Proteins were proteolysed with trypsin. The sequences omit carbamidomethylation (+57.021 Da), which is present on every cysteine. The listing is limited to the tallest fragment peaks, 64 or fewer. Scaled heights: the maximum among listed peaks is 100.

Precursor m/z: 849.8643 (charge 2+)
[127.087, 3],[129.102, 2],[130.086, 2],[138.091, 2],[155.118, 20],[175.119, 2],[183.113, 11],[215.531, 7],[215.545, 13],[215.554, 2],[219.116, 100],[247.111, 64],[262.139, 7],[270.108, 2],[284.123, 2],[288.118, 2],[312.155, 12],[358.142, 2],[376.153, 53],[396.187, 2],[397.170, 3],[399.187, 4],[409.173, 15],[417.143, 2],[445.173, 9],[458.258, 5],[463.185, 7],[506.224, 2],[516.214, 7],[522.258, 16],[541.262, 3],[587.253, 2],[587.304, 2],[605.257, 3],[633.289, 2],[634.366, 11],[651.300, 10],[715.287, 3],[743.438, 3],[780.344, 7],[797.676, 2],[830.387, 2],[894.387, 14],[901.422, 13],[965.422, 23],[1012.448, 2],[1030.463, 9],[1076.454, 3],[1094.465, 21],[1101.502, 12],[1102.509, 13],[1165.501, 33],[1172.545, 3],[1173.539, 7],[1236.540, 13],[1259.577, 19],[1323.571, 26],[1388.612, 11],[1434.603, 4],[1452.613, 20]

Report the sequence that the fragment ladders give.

A neutral mass of 1697.714 Da follows from the precursor at m/z 849.8643 with charge 2+.

Starting from water plus a proton (19.018), the y series reads from the C-terminus:
y2 262.139: +243.121 = possibly D + K, or R + S (order not shown)
y3 409.173: +147.034 = M(+15.99)
y4 522.258: +113.085 = L/I
y5 651.300: +129.042 = E
y6 780.344: +129.044 = E
y7 894.387: +114.043 = N
y8 965.422: +71.035 = A
y9 1094.465: +129.043 = E
y10 1165.501: +71.036 = A
y11 1236.540: +71.039 = A
y12 1323.571: +87.031 = S
y13 1452.613: +129.042 = E
From the last y ion up to MH+: 246.11 = possibly M(+15.99) + V (order not shown)

b ladder, starting at 1.007 for a proton, read from the N-terminus:
b2 247.111: +246.104 = possibly M(+15.99) + V (order not shown)
b3 376.153: +129.042 = E
b4 463.185: +87.032 = S
b6 605.257: +142.072 = a gap consistent with A + A

What the steps support is [gap 246.104]ESAAEANEELM[Oxidation][gap 243.121]; they leave the rest open. Read L as L or I.

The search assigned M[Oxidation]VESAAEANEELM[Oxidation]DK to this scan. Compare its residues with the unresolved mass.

- M[Oxidation]V: calculated 246.104, observed 246.104
- DK: calculated 243.122, observed 243.121
Its calculated mass is 1697.712 Da, and the precursor gives 1697.714.

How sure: confident, 99%
Peak assignments: a2 219.116, b2 247.111, b3 376.153, y10 1165.501, y12 1323.571, y8 965.422, y9 1094.465, y13 1452.613, y12-CH4SO 1259.577, y4 522.258, y3 409.173, y7 894.387, y11 1236.540, y8-CH4SO 901.422, y10-CH4SO isotope 1102.509, y10-CH4SO 1101.502, b3-CH4SO 312.155, b2-CH4SO 183.113, y13-CH4SO 1388.612, y5 651.300, b4-H2O 445.173, y9-CH4SO 1030.463, b5-H2O 516.214, b4 463.185, y2 262.139, y6 780.344, y4-CH4SO 458.258, b4-CH4SO 399.187, y13-H2O 1434.603, y9-H2O 1076.454, b6-CH4SO 541.262, b6 605.257, y11-CH4SO 1172.545, internal ESA-H2O 270.108, y7-CH4SO 830.387, b3-H2O 358.142, y5-CH4SO 587.304, b6-H2O 587.253, internal ESA 288.118, y5-H2O 633.289, y1-H2O 129.102, y1-NH3 130.086